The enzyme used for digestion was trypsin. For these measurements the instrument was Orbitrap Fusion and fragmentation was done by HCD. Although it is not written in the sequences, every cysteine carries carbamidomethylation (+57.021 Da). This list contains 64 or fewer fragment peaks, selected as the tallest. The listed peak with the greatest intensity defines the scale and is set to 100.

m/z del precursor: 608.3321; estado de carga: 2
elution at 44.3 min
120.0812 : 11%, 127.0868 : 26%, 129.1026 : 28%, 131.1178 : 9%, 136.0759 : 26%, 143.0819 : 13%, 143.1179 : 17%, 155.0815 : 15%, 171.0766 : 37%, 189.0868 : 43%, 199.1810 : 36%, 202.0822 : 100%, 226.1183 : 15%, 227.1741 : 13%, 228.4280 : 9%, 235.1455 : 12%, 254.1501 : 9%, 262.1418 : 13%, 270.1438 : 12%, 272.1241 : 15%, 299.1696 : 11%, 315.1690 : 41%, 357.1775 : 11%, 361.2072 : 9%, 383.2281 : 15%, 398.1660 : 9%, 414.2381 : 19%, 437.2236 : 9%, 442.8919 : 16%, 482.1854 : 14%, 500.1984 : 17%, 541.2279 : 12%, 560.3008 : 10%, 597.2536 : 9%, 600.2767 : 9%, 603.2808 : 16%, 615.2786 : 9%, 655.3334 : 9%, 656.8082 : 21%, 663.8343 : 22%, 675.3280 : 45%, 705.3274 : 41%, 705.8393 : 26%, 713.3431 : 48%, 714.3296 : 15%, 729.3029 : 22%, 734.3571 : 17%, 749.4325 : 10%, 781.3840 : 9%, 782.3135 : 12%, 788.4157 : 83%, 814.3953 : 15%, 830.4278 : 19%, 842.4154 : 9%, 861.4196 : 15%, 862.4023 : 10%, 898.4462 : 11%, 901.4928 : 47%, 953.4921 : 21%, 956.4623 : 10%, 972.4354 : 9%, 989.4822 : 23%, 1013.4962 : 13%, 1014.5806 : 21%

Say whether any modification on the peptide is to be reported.
Nope.

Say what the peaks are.
262.1418 → y2 +DK
361.2072 → y3 +V
560.3008 → y5 +QA
675.3280 → y6 +D
788.4157 → y7 +I
901.4928 → y8 +L
1014.5806 → y9 +L
202.0822 → b2 +SN
315.1690 → b3 +L
129.1026 → y1-H2O
414.2381 → y4-H2O
299.1696 → int QAV
357.1775 → int IDQ

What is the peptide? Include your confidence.
1. SNLLIDQAVDK (confident, 99%)